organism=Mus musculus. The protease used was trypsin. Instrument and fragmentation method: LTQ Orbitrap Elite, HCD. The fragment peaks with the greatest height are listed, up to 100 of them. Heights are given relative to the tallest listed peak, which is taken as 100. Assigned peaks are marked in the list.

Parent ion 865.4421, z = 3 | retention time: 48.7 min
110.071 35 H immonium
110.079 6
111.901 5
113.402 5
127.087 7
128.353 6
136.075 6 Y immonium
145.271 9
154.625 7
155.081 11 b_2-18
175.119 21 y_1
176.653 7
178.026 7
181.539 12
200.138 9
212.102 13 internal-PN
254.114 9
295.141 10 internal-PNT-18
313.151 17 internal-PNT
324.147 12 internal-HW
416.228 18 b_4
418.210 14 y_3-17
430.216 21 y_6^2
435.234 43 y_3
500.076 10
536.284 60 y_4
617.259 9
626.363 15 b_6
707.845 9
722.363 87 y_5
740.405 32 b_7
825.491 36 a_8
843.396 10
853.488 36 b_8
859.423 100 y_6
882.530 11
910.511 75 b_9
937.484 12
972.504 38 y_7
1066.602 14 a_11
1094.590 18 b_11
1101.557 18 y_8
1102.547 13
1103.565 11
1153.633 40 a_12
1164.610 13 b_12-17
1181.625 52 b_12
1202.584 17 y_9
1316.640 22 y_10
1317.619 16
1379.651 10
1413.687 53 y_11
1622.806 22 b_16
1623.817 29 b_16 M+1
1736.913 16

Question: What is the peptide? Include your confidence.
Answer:
- ATSRPINLGPSSPNTEIHWTPYR (prob. 0.99)

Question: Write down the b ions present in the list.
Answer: b4, b6, b7, b8, b9, b11, b12 and b16.